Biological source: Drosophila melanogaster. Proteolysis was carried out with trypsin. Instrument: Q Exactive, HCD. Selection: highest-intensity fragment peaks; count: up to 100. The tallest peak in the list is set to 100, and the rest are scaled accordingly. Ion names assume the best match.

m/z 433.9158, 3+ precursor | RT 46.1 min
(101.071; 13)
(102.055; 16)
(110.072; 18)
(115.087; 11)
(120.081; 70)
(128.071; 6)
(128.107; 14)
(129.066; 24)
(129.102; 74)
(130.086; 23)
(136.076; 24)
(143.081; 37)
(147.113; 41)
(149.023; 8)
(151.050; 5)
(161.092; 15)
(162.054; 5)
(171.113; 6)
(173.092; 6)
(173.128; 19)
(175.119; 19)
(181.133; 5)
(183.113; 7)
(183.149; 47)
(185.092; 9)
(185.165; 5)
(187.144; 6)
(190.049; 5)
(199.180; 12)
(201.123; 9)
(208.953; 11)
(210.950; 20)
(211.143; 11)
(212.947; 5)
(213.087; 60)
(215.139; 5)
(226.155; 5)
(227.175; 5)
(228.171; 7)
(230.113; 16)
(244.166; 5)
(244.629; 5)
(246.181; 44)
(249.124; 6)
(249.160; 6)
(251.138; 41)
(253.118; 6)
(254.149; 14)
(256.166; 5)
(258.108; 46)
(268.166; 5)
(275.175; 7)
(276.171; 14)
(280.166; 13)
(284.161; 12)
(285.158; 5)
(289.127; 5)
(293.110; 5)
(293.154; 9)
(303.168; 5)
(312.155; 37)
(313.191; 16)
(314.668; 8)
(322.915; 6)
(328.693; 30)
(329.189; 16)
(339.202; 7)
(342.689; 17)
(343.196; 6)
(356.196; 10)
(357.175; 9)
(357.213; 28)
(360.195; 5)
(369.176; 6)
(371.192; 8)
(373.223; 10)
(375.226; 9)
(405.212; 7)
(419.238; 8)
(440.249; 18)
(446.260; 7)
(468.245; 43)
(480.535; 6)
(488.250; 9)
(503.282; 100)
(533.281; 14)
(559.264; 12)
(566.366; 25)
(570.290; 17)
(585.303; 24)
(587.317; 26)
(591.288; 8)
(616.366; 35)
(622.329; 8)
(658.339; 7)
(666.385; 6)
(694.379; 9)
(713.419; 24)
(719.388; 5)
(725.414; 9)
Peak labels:
y1+ +K 147.11
y2+ +V 246.18
y3+ +E 375.23
y4+ +A 446.26
y5+ +G 503.28
y6+ +I 616.37
y7+ +P 713.42
y7++ 357.21
b2+ +FK 276.17
b3+ +P 373.22
b4+ +D 488.25
b4++ 244.63
b5+ +V 587.32
b6++ +P 342.69
y1-H2O+ 129.10
y1-NH3+ 130.09
y2-H2O+ 228.17
b3-NH3+ 356.20
b5-NH3+ 570.29
b5-H2O++ 285.16
GAE internal 258.11
PIG internal 268.17
PDV internal 312.16
PIGA internal 339.20
GAEV internal 357.18
IGAE internal 371.19
KPDV internal 440.25
PIGAE internal 468.25
imm E 102.06
imm F 120.08
Possible sequences:
1. FKPDVPIGAEVK: 0.99
Precursor mass error: +1.6 ppm | Intensity explained: 47% | Cleavages seen: 10 of 11 | Protein: 5'-3' exoribonuclease 2 homolog (Rat1, Q9VM71) | Protein positions: 291-302 | Species: Drosophila melanogaster | Specificity: one end was not made by the enzyme